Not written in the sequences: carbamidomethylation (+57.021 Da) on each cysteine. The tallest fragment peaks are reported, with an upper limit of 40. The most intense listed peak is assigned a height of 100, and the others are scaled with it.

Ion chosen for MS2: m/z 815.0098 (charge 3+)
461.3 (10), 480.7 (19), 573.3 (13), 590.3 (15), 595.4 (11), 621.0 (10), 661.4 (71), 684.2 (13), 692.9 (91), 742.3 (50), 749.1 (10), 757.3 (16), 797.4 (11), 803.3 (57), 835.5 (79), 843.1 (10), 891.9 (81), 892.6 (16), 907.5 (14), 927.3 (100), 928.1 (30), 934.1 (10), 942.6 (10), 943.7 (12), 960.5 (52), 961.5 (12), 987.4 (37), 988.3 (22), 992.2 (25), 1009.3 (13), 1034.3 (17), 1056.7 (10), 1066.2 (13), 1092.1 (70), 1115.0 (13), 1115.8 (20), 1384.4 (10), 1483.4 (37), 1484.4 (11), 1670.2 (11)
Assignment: WPEDGINT[+79.9663]EDM[+15.9949]VWLAEEANK
Probability correct: 0.90
Modified residues: phosphorylation on T8 and oxidation on M11; Calculated mass: 2442.0087 Da; Matched intensity: 69%; Neutral mass: 2442.008 Da; Order not fixed by the main ion series: W1-M11, N19-K20
Labelled peaks:
927.3,b15(2+)
692.9,b11(2+)
891.9,b14(2+)
835.5,b13(2+)
661.4,y6 or y11(2+)
1092.1,b18(2+)
960.5,y8
742.3,b12(2+)
1483.4,b12
992.2,b16(2+)
480.7,y8(2+)
757.3,y7-NH3
590.3,y5
573.3,y5-NH3
961.5,y8+i
1484.4,b12+i
461.3,y4
843.1,b14-H3PO4(2+)
1384.4,b11
1056.7,b17(2+)

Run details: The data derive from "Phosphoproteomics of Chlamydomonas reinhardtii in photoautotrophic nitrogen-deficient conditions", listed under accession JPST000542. Protein cleavage by trypsin. Instrument = LTQ Orbitrap. Expect fragment mass errors of up to 0.5 m/z.